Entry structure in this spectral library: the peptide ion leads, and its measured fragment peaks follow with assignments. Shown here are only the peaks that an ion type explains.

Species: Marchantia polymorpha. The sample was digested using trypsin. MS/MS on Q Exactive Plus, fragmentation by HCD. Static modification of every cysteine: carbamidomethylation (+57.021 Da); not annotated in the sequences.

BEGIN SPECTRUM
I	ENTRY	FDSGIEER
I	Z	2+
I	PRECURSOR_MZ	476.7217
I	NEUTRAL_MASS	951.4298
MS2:
- 120.081:100 <immonium F>
- 158.092:2 <y1-17>
- 175.119:10 <y1>
- 203.066:1 <int(DS)>
- 235.107:26 <a2>
- 240.134:1 <int(SGI-18)>
- 258.145:1 <int(SGI)>
- 263.102:23 <b2>
- 287.134:2 <y2-17>
- 304.161:13 <y2>
- 336.668:2 <y6-18^2>
- 350.133:2 <b3>
- 389.144:2 <b4-18>
- 394.182:1 <y7-18^2>
- 415.192:2 <y3-18>
- 416.176:1 <y3-17>
- 433.203:14 <y3>
- 546.287:6 <y4>
- 603.308:15 <y5>
- 672.331:2 <y6-18>
- 673.317:1 <y6-17>
- 690.340:58 <y6>
- 787.356:8 <y7-18>
- 805.366:27 <y7>
END SPECTRUM
Estimated confidence: confident

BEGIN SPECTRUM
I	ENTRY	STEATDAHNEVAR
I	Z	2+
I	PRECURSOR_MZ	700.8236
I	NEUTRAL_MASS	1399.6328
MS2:
- 102.056:26 <immonium E>
- 110.072:8 <immonium H>
- 158.093:7 <y1-17>
- 161.092:30 <a2>
- 171.076:53 <b2-18>
- 173.092:10 <int(AT)>
- 175.119:55 <y1>
- 189.087:53 <b2>
- 201.087:12 <int(EA)>
- 231.098:8 <int(TE)>
- 246.155:21 <y2>
- 284.125:9 <int(TEA-18)>
- 288.117:7 <int(ATD)>
- 300.119:69 <b3-18>
- 302.134:13 <int(TEA)>
- 318.129:41 <b3>
- 345.224:26 <y3>
- 363.188:12 <y6^2>
- 371.156:17 <b4-18>
- 389.166:16 <b4>
- 398.706:21 <y7^2>
- 456.222:11 <y8^2>
- 472.206:8 <b5-18>
- 474.269:14 <y4>
- 497.739:6 <y9-18^2>
- 506.743:29 <y9^2>
- 533.255:18 <y10-18^2>
- 542.263:77 <y10^2>
- 588.309:66 <y5>
- 597.779:46 <y11-18^2>
- 605.239:7 <b6>
- 606.783:54 <y11^2>
- 657.306:26 <y12^2>
- 691.819:61 <precursor-18^2>
- 725.369:86 <y6>
- 785.344:7 <a8>
- 796.406:84 <y7>
- 813.342:10 <b8>
- 911.433:97 <y8>
- 927.384:6 <b9>
- 994.464:7 <y9-18>
- 1012.478:100 <y9>
- 1056.416:8 <b10>
- 1065.498:8 <y10-18>
- 1083.516:64 <y10>
- 1155.480:8 <b11>
- 1194.555:7 <y11-18>
- 1212.562:34 <y11>
- 1226.527:6 <b12>
END SPECTRUM
Estimated confidence: confident

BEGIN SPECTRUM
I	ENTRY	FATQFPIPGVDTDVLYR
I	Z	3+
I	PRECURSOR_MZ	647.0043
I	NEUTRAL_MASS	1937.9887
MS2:
- 101.071:8 <immonium Q>
- 120.080:58 <immonium F>
- 127.086:7 <int(PG-28)>
- 136.075:12 <immonium Y>
- 155.081:61 <int(PG)>
- 175.118:30 <y1>
- 183.148:22 <int(PI-28)>
- 187.107:7 <int(VD-28)>
- 191.116:11 <a2>
- 211.143:10 <int(PI)>
- 215.102:10 <int(VD)>
- 219.112:17 <b2>
- 230.113:17 <int(TQ)>
- 245.127:8 <int(FP)>
- 254.148:19 <int(PGV)>
- 321.155:9 <y2-17>
- 338.180:13 <y2>
- 358.212:8 <int(FPI)>
- 369.174:36 <int(PGVD)>
- 377.179:7 <int(TQF)>
- 430.203:15 <b4-18>
- 448.216:23 <b4>
- 451.265:19 <y3>
- 550.332:49 <y4>
- 558.785:14 <y10-18^2>
- 559.276:11 <y10-17^2>
- 567.286:9 <a5>
- 567.790:100 <y10^2>
- 577.274:16 <b5-18>
- 578.262:13 <b5-17>
- 585.249:15 <int(PGVDTD)>
- 595.285:48 <b5>
- 665.358:30 <y5>
- 674.326:7 <b6-18>
- 675.317:8 <b6-17>
- 692.336:23 <b6>
- 766.405:56 <y6>
- 787.414:8 <b7-18>
- 863.423:8 <y7-18>
- 881.433:76 <y7>
- 980.504:19 <y8>
- 1037.523:62 <y9>
- 1134.571:97 <y10>
END SPECTRUM
Estimated confidence: confident

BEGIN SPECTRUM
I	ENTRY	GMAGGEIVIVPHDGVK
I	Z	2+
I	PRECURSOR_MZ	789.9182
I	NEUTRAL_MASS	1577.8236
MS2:
- 129.102:6 <y1-18>
- 147.112:5 <y1>
- 161.073:9 <a2>
- 187.070:4 <int(GE)>
- 189.068:15 <b2>
- 244.092:6 <int(GGE)>
- 260.105:5 <b3>
- 303.201:6 <y3>
- 315.129:11 <int(AGGE)>
- 350.143:6 <int(PHD)>
- 357.175:6 <int(GGEI)>
- 409.180:5 <int(HDGV)>
- 418.228:7 <y4>
- 485.176:11 <b6-18>
- 503.188:14 <b6>
- 506.232:9 <int(PHDGV)>
- 555.286:8 <y5>
- 588.275:7 <a7>
- 598.261:6 <b7-18>
- 616.272:15 <b7>
- 634.324:6 <y6-18>
- 652.338:100 <y6>
- 715.342:15 <b8>
- 751.406:38 <y7>
- 828.420:7 <b9>
- 864.490:52 <y8>
- 963.558:68 <y9>
- 1076.642:33 <y10>
- 1205.686:7 <y11>
- 1262.698:7 <y12>
- 1319.732:9 <y13>
END SPECTRUM
Estimated confidence: confident

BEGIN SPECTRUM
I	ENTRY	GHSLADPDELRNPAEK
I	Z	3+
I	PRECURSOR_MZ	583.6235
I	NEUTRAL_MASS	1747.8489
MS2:
- 110.071:20 <immonium H>
- 129.102:46 <y1-18>
- 130.086:21 <y1-17>
- 147.113:41 <y1>
- 167.093:33 <a2>
- 173.129:31 <int(SL-28)>
- 195.087:100 <b2>
- 201.123:24 <int(SL)>
- 258.144:11 <y2-18>
- 264.108:20 <b3-18>
- 276.155:9 <y2>
- 282.119:23 <b3>
- 377.194:8 <b4-18>
- 414.241:9 <y7^2>
- 478.761:14 <y8^2>
- 563.252:7 <b6-18>
- 577.617:11 <precursor-18^3>
- 581.266:21 <b6>
- 653.312:13 <b12^2>
- 677.828:16 <y12^2>
- 734.374:31 <y13^2>
- 777.890:48 <y14^2>
- 827.467:7 <y7>
- 1168.593:14 <y10>
- 1354.642:8 <y12>
END SPECTRUM
Estimated confidence: confident